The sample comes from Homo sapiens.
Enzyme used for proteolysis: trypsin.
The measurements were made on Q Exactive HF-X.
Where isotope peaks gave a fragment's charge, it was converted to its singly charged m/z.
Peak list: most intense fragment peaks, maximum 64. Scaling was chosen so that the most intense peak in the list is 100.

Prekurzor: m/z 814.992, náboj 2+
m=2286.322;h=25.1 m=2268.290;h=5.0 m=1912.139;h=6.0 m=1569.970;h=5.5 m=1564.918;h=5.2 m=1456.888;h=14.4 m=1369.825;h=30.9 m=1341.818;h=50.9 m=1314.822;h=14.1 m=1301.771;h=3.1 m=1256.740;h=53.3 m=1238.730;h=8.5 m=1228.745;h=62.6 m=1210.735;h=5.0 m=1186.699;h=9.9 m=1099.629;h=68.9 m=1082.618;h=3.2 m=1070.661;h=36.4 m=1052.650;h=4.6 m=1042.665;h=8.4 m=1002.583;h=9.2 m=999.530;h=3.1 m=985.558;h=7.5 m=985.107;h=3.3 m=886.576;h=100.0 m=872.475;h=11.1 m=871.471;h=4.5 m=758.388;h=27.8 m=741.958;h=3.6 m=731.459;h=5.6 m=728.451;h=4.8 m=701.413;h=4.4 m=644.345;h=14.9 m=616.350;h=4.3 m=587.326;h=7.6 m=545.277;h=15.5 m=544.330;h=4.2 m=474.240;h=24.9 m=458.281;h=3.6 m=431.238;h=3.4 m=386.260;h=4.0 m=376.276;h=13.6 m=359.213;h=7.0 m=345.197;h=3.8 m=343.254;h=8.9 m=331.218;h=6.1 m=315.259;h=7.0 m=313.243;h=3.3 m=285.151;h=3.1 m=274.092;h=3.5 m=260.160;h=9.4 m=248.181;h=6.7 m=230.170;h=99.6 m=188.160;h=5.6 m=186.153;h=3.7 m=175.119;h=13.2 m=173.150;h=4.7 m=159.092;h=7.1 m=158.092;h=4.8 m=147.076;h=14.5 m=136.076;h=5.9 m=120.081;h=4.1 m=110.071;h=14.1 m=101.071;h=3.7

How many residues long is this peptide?
The peptide has 10 residues.

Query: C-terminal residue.
Glutamine, symbol Q.

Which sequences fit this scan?
  [+229.1629]-IAK[+229.1629]DPSWIIQ: 95%

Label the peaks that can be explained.
101.071: immonium Q
147.076: y1
159.092: immonium W
230.170: intact tag
260.160: y2
315.259: a1
343.254: b1
544.330: int. AK[+229.1629]D
741.958: b9(2+)
886.576: b4
1042.665: a6
1052.650: b6-18
1070.661: b6
1228.745: a7
1238.730: b7-18
1256.740: b7
1369.825: b8

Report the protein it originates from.
Presequence protease, mitochondrial (PITRM1, Q5JRX3), residues 1028 to 1037.